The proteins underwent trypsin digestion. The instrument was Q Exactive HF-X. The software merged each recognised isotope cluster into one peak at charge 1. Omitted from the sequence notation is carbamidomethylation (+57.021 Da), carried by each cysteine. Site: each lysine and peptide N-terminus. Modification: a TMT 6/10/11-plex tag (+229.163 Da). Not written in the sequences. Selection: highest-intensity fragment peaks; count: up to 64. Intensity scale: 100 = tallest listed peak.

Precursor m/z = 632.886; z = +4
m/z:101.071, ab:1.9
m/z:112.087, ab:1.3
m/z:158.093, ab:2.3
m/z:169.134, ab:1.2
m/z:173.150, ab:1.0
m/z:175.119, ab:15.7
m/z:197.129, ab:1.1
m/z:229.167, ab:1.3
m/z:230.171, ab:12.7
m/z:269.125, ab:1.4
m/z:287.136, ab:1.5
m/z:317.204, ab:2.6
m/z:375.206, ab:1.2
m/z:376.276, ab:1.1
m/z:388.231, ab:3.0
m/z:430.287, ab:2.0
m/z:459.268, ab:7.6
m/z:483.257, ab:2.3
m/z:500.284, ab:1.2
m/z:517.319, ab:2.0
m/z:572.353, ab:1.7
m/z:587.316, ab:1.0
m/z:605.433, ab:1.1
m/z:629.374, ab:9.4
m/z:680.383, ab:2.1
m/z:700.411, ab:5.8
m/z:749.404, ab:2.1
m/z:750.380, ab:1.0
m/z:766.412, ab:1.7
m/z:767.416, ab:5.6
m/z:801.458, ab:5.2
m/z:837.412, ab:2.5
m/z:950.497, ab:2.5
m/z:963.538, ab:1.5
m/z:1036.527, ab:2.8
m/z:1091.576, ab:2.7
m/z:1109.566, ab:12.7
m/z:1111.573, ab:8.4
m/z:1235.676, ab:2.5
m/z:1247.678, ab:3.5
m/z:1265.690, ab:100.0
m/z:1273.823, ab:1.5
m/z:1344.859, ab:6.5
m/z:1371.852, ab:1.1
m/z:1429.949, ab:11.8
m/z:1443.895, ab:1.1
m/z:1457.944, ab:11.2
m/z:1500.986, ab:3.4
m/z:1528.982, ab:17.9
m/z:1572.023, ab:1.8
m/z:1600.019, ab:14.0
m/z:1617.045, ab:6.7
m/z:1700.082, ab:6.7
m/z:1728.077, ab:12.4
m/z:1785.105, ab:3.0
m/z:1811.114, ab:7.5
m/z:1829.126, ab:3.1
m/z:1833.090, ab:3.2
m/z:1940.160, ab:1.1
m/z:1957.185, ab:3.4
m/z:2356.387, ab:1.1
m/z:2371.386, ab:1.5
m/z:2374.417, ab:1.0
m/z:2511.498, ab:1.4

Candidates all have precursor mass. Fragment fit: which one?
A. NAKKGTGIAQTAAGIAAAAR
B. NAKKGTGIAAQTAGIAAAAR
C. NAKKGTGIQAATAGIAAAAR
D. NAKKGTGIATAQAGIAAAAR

Answer B: NAKKGTGIAAQTAGIAAAAR.

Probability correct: 0.99
Ions assigned: 175.12 y1, 388.23 y4, 459.27 y5, 572.35 y6, 629.37 y7, 700.41 y8, 801.46 y9, 1344.86 b7, 1457.94 b8, 1528.98 b9, 1600.02 b10, 1728.08 b11, 1829.13 b12, 1957.19 b14, 158.09 y1-NH3, 1811.11 b12-H2O, 1940.16 b14-NH3, 1429.95 a8, 1500.99 a9, 1572.02 a10, 1700.08 a11, 101.07 imm(Q), 112.09 imm(R-NH3), 230.17 whole tag